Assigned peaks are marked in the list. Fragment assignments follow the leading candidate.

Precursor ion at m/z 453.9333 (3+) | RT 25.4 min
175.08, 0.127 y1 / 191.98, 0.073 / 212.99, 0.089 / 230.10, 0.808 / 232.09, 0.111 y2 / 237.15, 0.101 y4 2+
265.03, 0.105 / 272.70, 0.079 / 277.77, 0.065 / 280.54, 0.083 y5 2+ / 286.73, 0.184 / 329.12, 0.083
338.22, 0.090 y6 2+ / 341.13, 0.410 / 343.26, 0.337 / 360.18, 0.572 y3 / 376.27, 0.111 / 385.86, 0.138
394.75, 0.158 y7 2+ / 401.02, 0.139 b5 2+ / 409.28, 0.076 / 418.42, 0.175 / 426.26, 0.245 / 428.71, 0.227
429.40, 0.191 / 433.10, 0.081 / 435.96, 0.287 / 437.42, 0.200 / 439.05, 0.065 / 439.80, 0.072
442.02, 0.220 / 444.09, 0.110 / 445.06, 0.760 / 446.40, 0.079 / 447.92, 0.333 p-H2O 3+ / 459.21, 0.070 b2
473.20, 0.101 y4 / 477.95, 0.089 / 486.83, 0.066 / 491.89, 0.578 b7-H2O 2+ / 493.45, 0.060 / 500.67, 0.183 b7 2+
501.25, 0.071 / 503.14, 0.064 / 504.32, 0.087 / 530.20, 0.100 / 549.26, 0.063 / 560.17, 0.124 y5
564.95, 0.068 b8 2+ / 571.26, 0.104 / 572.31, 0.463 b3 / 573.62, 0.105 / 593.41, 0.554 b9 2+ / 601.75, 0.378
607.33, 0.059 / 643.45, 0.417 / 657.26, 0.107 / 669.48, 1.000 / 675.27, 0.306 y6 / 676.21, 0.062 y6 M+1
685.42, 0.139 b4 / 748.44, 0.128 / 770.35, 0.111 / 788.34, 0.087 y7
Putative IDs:
1) (+229.16)-QTLLDSIQGR (firm)
Molecular formula: C55[13C]4H103N16[15N]O19; Share of listed intensity explained: 35%; Bonds covered: 8 of 9; Taxon: Escherichia coli; Measured neutral mass: 1358.778 Da

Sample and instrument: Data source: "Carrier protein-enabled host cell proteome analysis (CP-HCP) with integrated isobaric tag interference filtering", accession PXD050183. Taxon: Escherichia coli. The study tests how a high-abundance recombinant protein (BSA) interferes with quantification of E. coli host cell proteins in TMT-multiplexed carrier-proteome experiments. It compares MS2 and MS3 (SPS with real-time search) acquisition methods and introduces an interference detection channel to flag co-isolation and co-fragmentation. Proteins were subjected to digestion with trypsin. Peptides were fragmented with CID and the spectra were recorded on Orbitrap Fusion. Fragment masses are of low resolution, good to about 0.5 m/z.